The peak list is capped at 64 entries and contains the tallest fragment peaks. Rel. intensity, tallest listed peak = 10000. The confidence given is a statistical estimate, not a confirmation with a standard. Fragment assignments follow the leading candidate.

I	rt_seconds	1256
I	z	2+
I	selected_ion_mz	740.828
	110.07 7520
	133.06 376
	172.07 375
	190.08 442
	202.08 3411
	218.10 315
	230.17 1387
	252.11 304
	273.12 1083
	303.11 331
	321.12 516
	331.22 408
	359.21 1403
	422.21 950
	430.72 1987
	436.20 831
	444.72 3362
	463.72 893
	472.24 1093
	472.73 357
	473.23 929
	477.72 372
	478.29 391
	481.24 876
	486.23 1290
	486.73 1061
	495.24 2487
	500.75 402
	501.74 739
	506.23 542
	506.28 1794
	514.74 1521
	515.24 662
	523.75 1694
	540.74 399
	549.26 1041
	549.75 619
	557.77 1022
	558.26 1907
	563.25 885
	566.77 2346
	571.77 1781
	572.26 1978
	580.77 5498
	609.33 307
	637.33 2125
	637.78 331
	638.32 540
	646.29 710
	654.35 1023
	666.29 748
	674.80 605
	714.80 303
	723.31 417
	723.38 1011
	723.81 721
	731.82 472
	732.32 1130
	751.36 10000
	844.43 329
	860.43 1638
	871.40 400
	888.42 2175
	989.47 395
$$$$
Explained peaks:
* 110.07 = imm H
* 133.06 = y1
* 172.07 = y2-H2O
* 190.08 = y2
* 230.17 = whole tag
* 252.11 = int(NH)
* 273.12 = int(TGN)
* 303.11 = y3-H2O
* 321.12 = y3
* 331.22 = a1
* 359.21 = b1
* 436.20 = b5-NH3++
* 444.72 = b5++
* 478.29 = a2
* 486.23 = b6-H2O++
* 486.73 = b6-NH3++
* 495.24 = b6++
* 506.28 = b2
* 514.74 = b7-H2O++
* 515.24 = b7-NH3++
* 523.75 = b7++
* 571.77 = b8-H2O++
* 572.26 = b8-NH3++
* 580.77 = b8++
* 609.33 = a3
* 637.33 = b3
* 637.78 = b9-NH3++
* 646.29 = b9++
* 666.29 = b10-NH3++
* 674.80 = b10++
* 731.82 = prec-H2O++
* 732.32 = prec-NH3++
* 751.36 = b4
* 860.43 = a5
* 871.40 = b5-NH3
* 888.42 = b5
* 989.47 = b6
Peptide matches:
#1 (tmt)-EFMNHTGNMGN: 99%
PTMs: a TMT 6/10/11-plex tag on the N-terminus; Theoretical neutral mass: 1479.6438 Da; Matched intensity: 70%; Cleavages seen: 10 of 10; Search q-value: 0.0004; Neutral mass: 1479.641 Da; Order taken from the database: none

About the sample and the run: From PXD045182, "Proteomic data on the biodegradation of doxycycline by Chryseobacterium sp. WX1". Species sampled: Chryseobacterium sp. P567. The sample: strain: WX1; material: cells; time: 24 h; medium: doxycycline degradation medium. Enzymatic digestion was performed using trypsin. Acquisition: HCD on Orbitrap Exploris 480.